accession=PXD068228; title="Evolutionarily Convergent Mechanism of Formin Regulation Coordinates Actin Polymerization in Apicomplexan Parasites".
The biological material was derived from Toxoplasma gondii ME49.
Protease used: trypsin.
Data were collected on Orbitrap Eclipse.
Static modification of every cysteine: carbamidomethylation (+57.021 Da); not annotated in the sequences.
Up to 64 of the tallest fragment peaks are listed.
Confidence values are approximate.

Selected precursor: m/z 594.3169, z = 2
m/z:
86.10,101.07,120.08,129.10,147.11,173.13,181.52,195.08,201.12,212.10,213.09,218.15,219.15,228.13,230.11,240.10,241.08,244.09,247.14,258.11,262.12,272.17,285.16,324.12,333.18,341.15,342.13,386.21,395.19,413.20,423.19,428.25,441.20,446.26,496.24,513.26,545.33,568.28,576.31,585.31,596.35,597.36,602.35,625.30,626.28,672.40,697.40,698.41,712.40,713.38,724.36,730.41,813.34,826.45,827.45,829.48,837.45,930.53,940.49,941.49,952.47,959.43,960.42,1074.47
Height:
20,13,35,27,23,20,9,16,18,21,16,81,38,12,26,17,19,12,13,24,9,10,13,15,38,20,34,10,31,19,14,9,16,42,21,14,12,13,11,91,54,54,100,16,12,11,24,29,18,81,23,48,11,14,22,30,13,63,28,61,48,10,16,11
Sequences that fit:
- QETVQGVLDAK: 0.99
PTMs: none
Molecular formula: C50H86N14O19
Share of listed intensity explained: 60%
Backbone bonds with an ion: 9 of 10
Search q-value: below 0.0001
Species: Toxoplasma gondii
Precursor neutral mass: 1186.619 Da
Ions assigned: 86.10 is L/I immonium, 101.07 is a1, 129.10 is y1-H2O, 147.11 is y1, 201.12 is y2-NH3, 218.15 is y2, 228.13 is int. VQ, 230.11 is a2, 240.10 is b2-H2O, 241.08 is b2-NH3, 258.11 is b2, 285.16 is int. VQG, 333.18 is y3, 341.15 is b3-H2O, 342.13 is b3-NH3, 428.25 is y4-H2O, 441.20 is b4-NH3, 446.26 is y4, 545.33 is y5, 568.28 is b5-H2O, 585.31 is precursor-H2O²⁺, 602.35 is y6, 625.30 is b6-H2O, 626.28 is b6-NH3, 712.40 is y7-H2O, 713.38 is y7-NH3, 724.36 is b7-H2O, 730.41 is y7, 829.48 is y8, 837.45 is b8-H2O, 930.53 is y9, 952.47 is b9-H2O